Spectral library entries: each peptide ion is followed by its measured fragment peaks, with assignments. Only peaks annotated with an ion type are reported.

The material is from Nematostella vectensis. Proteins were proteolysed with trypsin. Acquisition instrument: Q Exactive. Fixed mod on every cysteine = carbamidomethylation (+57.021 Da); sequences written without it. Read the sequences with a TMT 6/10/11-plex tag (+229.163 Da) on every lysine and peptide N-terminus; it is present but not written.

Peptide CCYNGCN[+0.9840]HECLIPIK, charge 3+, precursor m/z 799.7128
110.071 381 imm H
133.042 30 imm C(cam)
136.075 28 imm Y
183.148 34 int(IP-CO)
211.143 14 int(IP)
225.097 118 int(N[+0.9840]H-CO)
230.169 191 intact tag
239.113 16 int(HE-CO)
246.126 25 int(CL-CO)
249.097 16 int(HE-H2O)
253.092 20 int(N[+0.9840]H)
267.107 50 int(HE)
272.069 18 int(EC-H2O)
274.121 23 int(CL)
290.079 36 int(EC)
362.204 21 a1
376.274 407 y1
382.134 22 int(N[+0.9840]HE)
385.152 11 int(ECL-H2O)
390.199 50 b1
403.162 27 int(ECL)
409.127 11 int(HEC-H2O)
427.137 17 int(HEC)
489.357 75 y2
522.235 15 a2
540.221 17 int(HECL)
542.164 16 int(CN[+0.9840]HE)
550.229 50 b2
568.400 14 y3-H2O
586.410 999 y3
685.296 26 a3
699.493 115 y4
812.576 24 y5
827.332 65 b4
884.355 56 b5
972.607 27 y6
1016.390 33 a6
1044.385 60 b6
1101.648 17 y7
1159.412 75 b7
1268.474 141 a8
1278.459 27 b8-H2O
1296.469 237 b8
1397.516 38 a9
1407.500 37 b9-H2O
1425.502 124 b9
1557.546 83 a10
1567.531 27 b10-H2O
1585.541 128 b10
1670.629 24 a11
1698.626 24 b11
Chance of being right: 0.99

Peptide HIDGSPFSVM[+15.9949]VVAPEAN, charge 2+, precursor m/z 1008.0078
102.055 42 imm E
110.071 89 imm H
120.081 47 imm F
133.060 214 y1
141.102 90 int(AP-CO)
169.097 145 int(AP)
187.071 69 y2-NH3
199.107 394 int(PE-CO)
201.087 89 int(EA)
204.097 195 y2
219.115 110 int(VM[+15.9949]-CO)
227.102 999 int(PE)
230.169 621 intact tag
245.128 29 int(PF)
247.111 135 int(VM[+15.9949])
280.128 36 int(APE-H2O)
298.139 687 int(APE)
314.148 88 int(SPF-H2O)
315.129 42 y3-H2O
332.159 31 int(SPF)
333.139 70 y3
339.232 61 a1
346.178 114 int(VM[+15.9949]V)
367.228 287 b1
369.176 103 int(APEA)
412.182 66 y4-H2O
413.165 213 y4-NH3
430.192 831 y4
452.316 30 a2
480.311 155 b2
484.202 37 y5-NH3
501.229 237 y5
578.264 51 int(PFSVM[+15.9949])
595.338 383 b3
652.358 76 b4
711.396 109 a5
721.379 170 b5-H2O
739.391 439 b5
818.435 41 b6-H2O
836.444 51 b6
955.515 109 a7
983.512 283 b7
1042.545 60 a8
1052.533 777 b8-H2O
1070.543 374 b8
1141.619 86 a9
1151.602 517 b9-H2O
1169.611 224 b9
1252.646 120 b10-CH4SO
1298.635 68 b10-H2O
1316.646 440 b10
1351.710 59 b11-CH4SO
1415.709 77 b11
1450.784 58 b12-CH4SO
1514.774 46 b12
Chance of being right: 0.99

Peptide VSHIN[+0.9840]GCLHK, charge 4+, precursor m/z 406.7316
110.071 999 imm H
133.043 89 imm C(cam)
218.059 48 int(GC)
223.154 12 int(HI-CO)
230.169 241 intact tag
251.149 13 int(HI)
301.243 60 a1
329.237 140 b1
333.085 106 int(N[+0.9840]GC)
338.178 11 int(SHI)
376.274 479 y1
446.169 13 int(IN[+0.9840]GC)
495.322 76 y2-H2O
513.333 580 y2
626.416 119 y3
638.416 22 a4
666.411 55 b4
781.438 78 b5
786.447 33 y4
838.459 60 b6
843.468 190 y5
958.494 190 y6
970.494 78 a7
998.489 72 b7
Chance of being right: 0.99

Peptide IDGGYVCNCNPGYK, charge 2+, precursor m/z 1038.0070
133.043 26 imm C(cam)
136.075 42 imm Y
155.081 19 int(PG)
230.169 999 intact tag
275.080 37 int(CN)
315.258 199 a1
343.253 263 b1
376.274 411 y1
458.279 586 b2
515.301 76 b3
539.337 140 y2
544.329 26 a4
572.322 152 b4
596.360 58 y3
675.400 38 y4-H2O
693.411 993 y4
707.389 233 a5
735.384 340 b5
790.425 42 y5-NH3
806.457 85 a6
834.453 314 b6
966.489 53 a7
994.483 120 b7
1028.996 76 precursor-H2O^2
1080.527 26 a8
1081.524 97 y7
1108.523 117 b8
1224.524 29 y8-NH3
1240.560 62 a9
1241.556 182 y8
1268.556 89 b9
1340.620 71 y9
1354.602 66 a10
1365.570 42 b10-NH3
1382.597 300 b10
1503.678 31 y10
1536.668 44 b12
1560.703 18 y11
1600.695 37 y12-NH3
1617.729 170 y12
1671.740 39 a13
1699.734 51 b13
1732.753 73 y13
Chance of being right: 0.99